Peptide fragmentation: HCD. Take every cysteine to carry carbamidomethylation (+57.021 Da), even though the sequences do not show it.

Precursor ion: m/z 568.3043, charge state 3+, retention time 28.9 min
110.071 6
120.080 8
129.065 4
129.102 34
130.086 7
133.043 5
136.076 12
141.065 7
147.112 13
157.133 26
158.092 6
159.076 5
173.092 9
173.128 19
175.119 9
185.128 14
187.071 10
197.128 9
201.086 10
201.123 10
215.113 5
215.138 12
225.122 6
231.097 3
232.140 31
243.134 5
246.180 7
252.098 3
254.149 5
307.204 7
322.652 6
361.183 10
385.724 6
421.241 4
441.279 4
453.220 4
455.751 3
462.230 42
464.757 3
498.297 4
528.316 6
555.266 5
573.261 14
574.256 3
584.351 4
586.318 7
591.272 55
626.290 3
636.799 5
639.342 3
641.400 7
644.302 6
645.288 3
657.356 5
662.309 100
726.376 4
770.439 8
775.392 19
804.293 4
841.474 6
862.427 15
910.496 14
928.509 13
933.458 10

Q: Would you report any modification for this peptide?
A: No modifications to list.

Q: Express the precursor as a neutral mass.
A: 1701.891 Da, i.e. (m/z − 1.00728) × 3.

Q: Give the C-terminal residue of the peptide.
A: Arginine, R.

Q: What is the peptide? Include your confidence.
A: ALKQSLEASLAETEGR 0.99

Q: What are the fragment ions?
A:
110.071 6 ?
120.080 8 ?
129.065 4 ?
129.102 34 ?
130.086 7 ?
133.043 5 ?
136.076 12 ?
141.065 7 AS-H2O internal
147.112 13 ?
157.133 26 a2
158.092 6 y1-NH3
159.076 5 AS internal
173.092 9 EA-CO internal
173.128 19 SL-CO internal
175.119 9 y1
185.128 14 b2
187.071 10 EG internal
197.128 9 ?
201.086 10 EA internal
201.123 10 SL internal
215.113 5 y2-NH3
215.138 12 LE-CO internal
225.122 6 LE-H2O internal
231.097 3 ET internal
232.140 31 y2
243.134 5 LE internal
246.180 7 ?
252.098 3 ?
254.149 5 ?
307.204 7 ?
322.652 6 y6-H2O++
361.183 10 y3
385.724 6 b7++
421.241 4 b8++
441.279 4 b4
453.220 4 ?
455.751 3 b9-H2O++
462.230 42 y4
464.757 3 b9++
498.297 4 ?
528.316 6 b5
555.266 5 ?
573.261 14 y5-H2O
574.256 3 ?
584.351 4 ?
586.318 7 ?
591.272 55 y5
626.290 3 ?
636.799 5 ?
639.342 3 ?
641.400 7 b6
644.302 6 y6-H2O
645.288 3 y6-NH3
657.356 5 ?
662.309 100 y6
726.376 4 ?
770.439 8 b7
775.392 19 y7
804.293 4 ?
841.474 6 b8
862.427 15 y8
910.496 14 b9-H2O
928.509 13 b9
933.458 10 y9

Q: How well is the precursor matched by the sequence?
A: Error in ppm: +0.8 (calculated m/z 568.3039).